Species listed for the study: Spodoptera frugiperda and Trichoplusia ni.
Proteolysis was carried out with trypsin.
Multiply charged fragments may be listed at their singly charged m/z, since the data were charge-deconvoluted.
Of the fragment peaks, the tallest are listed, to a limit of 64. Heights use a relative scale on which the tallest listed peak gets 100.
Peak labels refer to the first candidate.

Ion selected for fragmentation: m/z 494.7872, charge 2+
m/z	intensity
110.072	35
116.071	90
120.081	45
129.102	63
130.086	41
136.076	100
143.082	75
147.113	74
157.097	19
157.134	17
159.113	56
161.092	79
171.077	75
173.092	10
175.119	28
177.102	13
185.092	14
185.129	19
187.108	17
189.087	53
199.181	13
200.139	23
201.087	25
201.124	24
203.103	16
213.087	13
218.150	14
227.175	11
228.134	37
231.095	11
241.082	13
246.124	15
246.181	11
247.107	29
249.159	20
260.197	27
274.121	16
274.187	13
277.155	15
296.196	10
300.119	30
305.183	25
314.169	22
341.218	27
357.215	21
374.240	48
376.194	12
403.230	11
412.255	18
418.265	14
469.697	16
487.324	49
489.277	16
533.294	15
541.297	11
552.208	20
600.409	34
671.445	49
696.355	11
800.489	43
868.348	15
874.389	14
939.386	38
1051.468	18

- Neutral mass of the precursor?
  Taking the proton mass 1.00728 off the m/z and then multiplying by 2 gives 987.560 Da.

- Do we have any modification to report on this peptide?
  No reportable modification.

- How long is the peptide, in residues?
  Residues: 9.

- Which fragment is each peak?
  y1 at 147.113, y2 at 260.197, y3 at 374.240, y4 at 487.324, y5 at 600.409, y6 at 671.445, y7 at 800.489, b2 at 189.087, y1-18 at 129.102, y1-17 at 130.086, y3-17 at 357.215, b2-18 at 171.077, b3-18 at 300.119, a2 at 161.092, int(EAL) at 314.169, int(LLN) at 341.218, int(ALLN) at 412.255

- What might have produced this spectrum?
  STEALLNIK, firm

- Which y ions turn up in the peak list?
  y1, y2, y3, y4, y5, y6 and y7.

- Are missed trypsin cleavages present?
  None.

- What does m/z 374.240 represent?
  At m/z 374.240: y3, corresponding to the last 3 residues (NIK), charge 1+.